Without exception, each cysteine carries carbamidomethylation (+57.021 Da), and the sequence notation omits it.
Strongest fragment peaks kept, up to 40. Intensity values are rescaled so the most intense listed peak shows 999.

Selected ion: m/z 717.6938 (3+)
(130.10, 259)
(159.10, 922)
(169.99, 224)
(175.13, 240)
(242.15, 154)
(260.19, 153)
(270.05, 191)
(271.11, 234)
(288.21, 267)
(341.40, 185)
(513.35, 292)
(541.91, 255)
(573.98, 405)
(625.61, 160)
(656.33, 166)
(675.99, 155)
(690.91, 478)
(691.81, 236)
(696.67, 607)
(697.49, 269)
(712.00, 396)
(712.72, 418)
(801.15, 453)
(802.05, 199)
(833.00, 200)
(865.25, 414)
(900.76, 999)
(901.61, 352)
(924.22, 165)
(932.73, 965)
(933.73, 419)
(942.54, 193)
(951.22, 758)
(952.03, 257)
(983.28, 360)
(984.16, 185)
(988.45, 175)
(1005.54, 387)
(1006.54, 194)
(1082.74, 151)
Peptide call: WTAQGARPHPFQNM[+15.9949]PGAIR (very high, 99%)
Modified residues: oxidation on M14
Monoisotopic mass: 2150.0592 Da
Precursor mass error: +0.2 ppm
Explained intensity: 42%
Bonds covered: 7 of 18
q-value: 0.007
Taxon: Homo sapiens
Measured neutral mass: 2150.060 Da
Order not shown by the fragments: T2-Q4, G5-R7, P8-H9, P10-F11, Q12-M14, P15-I18
Assigned peaks:
y1	175.13
y5	513.35
y10²⁺	573.98
y12²⁺	690.91
y15²⁺	833.00
y18²⁺	983.28
b9	1005.54
b11²⁺	625.61
a2	260.19
y2-NH3 or b2-NH3	271.11
y2 or b2	288.21
y17²⁺ or b17²⁺	932.73
parent-H2O³⁺	712.00
imm W	159.10
b9 M+1	1006.54

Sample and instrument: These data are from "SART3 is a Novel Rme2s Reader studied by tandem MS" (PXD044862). The material is from Homo sapiens. The sample: strain: HEK293T; material: cells; extract: GFP-Trap immunoprecipitation. Digestion: trypsin. The instrument was Orbitrap Fusion, and the fragmentation method was HCD. Fragments were measured at unit resolution, so match them within 0.5 m/z.